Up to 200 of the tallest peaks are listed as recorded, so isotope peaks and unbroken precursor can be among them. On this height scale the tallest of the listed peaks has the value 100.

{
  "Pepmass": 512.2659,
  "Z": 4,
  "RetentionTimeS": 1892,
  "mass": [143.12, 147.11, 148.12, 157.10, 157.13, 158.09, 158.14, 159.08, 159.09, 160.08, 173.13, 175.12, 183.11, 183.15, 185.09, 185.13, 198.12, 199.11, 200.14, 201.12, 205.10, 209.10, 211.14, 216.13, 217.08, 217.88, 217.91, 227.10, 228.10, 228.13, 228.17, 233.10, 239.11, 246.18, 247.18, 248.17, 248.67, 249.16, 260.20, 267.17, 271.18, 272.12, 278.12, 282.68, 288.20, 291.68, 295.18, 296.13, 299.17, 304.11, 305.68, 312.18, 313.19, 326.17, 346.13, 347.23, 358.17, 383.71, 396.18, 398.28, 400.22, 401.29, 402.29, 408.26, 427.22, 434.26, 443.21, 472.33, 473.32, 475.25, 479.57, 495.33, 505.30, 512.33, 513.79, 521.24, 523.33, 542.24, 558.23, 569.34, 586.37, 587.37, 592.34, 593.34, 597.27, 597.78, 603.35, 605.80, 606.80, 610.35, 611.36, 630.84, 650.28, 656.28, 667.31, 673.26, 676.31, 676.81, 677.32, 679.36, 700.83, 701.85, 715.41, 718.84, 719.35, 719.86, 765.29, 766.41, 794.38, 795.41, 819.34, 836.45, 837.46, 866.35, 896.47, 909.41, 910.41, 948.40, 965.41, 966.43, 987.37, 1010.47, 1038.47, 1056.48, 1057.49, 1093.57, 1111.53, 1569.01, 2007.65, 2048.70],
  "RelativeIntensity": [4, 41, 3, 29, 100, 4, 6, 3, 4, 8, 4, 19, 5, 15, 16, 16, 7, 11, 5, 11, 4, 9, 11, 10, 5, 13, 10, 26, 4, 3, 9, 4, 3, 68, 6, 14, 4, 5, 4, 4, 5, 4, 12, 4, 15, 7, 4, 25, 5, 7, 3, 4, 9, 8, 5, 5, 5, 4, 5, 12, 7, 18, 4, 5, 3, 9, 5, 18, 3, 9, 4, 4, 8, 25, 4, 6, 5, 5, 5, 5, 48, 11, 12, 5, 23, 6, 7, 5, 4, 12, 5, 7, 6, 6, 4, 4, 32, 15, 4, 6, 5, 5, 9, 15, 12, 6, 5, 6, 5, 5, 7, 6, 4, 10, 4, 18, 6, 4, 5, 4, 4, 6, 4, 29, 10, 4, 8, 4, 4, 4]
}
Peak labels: 147.11 y1+ +K, 246.18 y2+ +V, 475.25 y4+ +ND, 603.35 y5+ +K, 766.41 y6+ +Y, 383.71 y6++, 1010.47 y8+ +DE, 1111.53 y9+ +T, 605.80 y10++ +V, 718.84 y12++ +PE, 479.57 y12+++, 185.09 b2+ +SP, 272.12 b3+ +S, 400.22 b4+ +K, 610.35 b6+ +PL, 305.68 b6++, 836.45 b8+ +PE, 228.17 y2-H2O+, 592.34 b6-H2O+, 157.10 a2+, 295.18 internal PSK-H2O, 313.19 internal PSK, 326.17 internal PEV, 346.13 internal TDE, 358.17 internal KND, 521.24 internal YKND, 148.12 y1+ 13C, 247.18 y2+ 13C, 593.34 b6-H2O+ 13C, 611.36 b6+ 13C, 837.46 b8+ 13C
Likeliest peptide: SPSKPLPEVTDEYKNDVK (prob. 0.99)
Elemental formula: C90H144N22O32 | Mass error: +1.4 ppm | Backbone bonds with an ion: 12 of 17 | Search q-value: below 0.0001 | Species: Bos taurus | Measured neutral mass: 2045.034 Da

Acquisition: The sample was sourced from Bos taurus. Conditions of this sample: material: anterior pituitary; time: 21 weeks of age. Protease used: trypsin. Recorded with HCD fragmentation (instrument: Q Exactive HF).